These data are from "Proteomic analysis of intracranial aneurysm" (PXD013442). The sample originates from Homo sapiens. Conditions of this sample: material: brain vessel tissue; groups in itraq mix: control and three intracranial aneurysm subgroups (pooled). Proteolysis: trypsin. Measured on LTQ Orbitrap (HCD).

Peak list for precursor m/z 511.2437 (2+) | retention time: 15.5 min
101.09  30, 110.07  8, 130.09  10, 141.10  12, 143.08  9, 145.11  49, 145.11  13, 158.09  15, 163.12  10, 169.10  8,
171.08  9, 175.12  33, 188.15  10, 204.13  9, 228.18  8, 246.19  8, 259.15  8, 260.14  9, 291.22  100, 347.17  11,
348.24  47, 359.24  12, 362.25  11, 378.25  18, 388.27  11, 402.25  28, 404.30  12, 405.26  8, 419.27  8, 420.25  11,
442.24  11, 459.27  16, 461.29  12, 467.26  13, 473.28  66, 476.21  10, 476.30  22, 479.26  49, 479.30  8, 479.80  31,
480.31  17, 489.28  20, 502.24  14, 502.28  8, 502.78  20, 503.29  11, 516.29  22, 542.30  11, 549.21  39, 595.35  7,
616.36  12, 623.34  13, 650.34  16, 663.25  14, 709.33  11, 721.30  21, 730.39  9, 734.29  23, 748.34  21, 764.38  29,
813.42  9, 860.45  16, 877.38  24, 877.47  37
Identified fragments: 175.12 is y1+ +R, 359.24 is y3+ +AL, 473.28 is y4+ +N, 748.34 is y6+ +C(+57.02)D, 549.21 is b3+ +(+144.10)-EC(+57.02)D, 663.25 is b4+ +N, 734.29 is b5+ +A, 158.09 is y1-NH3+, 502.24 is p-H2O++, 145.11 is whole tag
Top candidate: (+144.10)-EC(+57.02)DNALR
Reliability: near certain
Modified residues: an iTRAQ 4-plex tag on the N-terminus and carbamidomethylation on C2
Calculated mass: 1020.4780 Da
Precursor error: -5.1 ppm
Measured neutral mass: 1020.473 Da
Residues the ladder does not order: C2-D3